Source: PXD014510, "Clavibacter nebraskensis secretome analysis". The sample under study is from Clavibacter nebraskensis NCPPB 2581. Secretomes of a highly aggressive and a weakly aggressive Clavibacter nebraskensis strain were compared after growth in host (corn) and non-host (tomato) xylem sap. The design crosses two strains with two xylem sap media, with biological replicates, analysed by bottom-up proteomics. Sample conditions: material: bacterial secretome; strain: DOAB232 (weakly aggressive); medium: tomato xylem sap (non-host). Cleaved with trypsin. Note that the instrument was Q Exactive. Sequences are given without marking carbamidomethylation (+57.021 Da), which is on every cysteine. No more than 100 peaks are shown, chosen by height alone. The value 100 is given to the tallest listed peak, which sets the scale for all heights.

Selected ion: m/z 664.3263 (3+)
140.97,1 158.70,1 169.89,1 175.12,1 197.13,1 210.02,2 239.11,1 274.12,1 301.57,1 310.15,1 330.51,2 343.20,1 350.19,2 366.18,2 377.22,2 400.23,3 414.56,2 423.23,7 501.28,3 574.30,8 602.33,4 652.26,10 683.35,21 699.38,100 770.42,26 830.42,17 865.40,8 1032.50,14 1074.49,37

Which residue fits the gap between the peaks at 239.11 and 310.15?
Subtraction gives 71.04, which matches the residue mass of alanine (A) (71.04).

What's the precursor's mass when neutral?
Take the m/z, subtract 1.00728, multiply what remains by 3, and you get 1989.957 Da.

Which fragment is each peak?
175.12: y1
239.11: b2
310.15: b3
350.19: y7²⁺
400.23: y4
423.23: b4
501.28: y5
602.33: y6
652.26: int(PYFED)
683.35: b6
699.38: y7
770.42: y8
830.42: b7
1032.50: y10
1074.49: b9

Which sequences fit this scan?
* THALPYFEDFAPTTGPAR - near certain

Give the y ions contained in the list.
y1, y4, y5, y6, y7, y8 and y10.

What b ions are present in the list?
b2, b3, b4, b6, b7 and b9.